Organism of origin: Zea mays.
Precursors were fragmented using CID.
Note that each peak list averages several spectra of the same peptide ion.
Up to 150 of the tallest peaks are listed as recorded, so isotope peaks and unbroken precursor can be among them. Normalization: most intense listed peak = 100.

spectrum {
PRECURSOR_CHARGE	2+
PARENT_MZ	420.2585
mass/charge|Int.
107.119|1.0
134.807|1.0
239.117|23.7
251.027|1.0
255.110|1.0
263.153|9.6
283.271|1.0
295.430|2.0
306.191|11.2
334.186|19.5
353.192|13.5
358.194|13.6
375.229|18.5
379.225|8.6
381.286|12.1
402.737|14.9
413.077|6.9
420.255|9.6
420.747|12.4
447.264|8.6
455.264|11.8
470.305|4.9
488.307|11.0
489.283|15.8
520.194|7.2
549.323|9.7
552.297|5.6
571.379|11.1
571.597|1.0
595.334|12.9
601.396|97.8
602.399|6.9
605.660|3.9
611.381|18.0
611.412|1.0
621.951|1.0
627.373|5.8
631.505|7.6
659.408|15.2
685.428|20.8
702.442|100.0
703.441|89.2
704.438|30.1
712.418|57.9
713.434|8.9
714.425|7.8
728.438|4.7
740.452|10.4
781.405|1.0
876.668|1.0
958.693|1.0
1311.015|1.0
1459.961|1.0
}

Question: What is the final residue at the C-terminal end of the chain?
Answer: R, arginine.

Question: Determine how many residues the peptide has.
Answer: A total of 7 residues.

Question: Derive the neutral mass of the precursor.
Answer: By the relation M = (m/z − 1.00728) × 2, M is 838.502 Da.

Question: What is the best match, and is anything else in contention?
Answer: HTLLSLR (prob. 99%)

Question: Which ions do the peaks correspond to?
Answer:
702.44	y6
601.40	y5
703.44	y6 isotope
704.44	y6 2nd isotope
239.12	b2
685.43	y6-17
334.19	b3-18
375.23	y3
358.19	y3-17
488.31	y4
420.26	precursor^2
447.26	b4-18
602.40	y5 isotope
552.30	b5
470.31	y4-18

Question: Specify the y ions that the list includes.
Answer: y3, y4, y5 and y6.

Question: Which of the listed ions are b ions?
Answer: b2 and b5.

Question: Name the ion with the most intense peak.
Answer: The ion at m/z 702.442 is y6, corresponding to the last 6 residues (TLLSLR), charge 1+.